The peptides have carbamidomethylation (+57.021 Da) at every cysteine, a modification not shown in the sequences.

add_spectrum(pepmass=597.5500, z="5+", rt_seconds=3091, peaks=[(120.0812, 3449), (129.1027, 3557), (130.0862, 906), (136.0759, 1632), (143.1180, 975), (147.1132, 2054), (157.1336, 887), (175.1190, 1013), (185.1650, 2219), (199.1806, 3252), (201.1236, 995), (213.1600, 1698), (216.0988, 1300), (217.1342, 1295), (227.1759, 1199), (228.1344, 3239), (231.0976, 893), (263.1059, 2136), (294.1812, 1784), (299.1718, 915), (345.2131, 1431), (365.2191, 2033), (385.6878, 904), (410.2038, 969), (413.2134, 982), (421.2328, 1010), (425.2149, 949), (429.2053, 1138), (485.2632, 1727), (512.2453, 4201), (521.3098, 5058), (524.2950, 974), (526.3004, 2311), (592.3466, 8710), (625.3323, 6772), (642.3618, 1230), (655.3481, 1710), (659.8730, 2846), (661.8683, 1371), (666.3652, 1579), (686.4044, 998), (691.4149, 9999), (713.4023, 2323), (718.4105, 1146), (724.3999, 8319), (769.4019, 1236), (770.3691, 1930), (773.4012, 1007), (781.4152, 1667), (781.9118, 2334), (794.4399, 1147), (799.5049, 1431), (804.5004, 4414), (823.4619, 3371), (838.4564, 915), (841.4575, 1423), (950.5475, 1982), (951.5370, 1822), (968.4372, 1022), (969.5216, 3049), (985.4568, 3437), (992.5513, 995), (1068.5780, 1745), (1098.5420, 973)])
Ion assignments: 147.1132 -> y1 | 294.1812 -> y2 | 365.2191 -> y3 | 521.3098 -> y5 | 592.3466 -> y6 | 691.4149 -> y7 | 804.5004 -> y8 | 724.3999 -> y14++ | 781.4152 -> y16++ | 129.1027 -> y1-H2O | 130.0862 -> y1-NH3 | 228.1344 -> int(VAG) | 299.1718 -> int(GGAL) | 120.0812 -> imm(F) | 781.9118 -> y16++ iso1
Peptide call: [+42.0106]-LQLKMIGIKKVQGGALEDSQLVAGVAFK
Est. probability: 90%
Formula: C135H231N35O38S | Mass error: +6.6 ppm | Intensity explained: 41% | From protein: T-complex protein 1 subunit eta (CCT7, Q99832) | Measured neutral mass: 2982.714 Da | Stretches of unproven order: L1-Q12, A15-Q20, G24-V25

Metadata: Sample organism: Homo sapiens. Peptides were fragmented with HCD.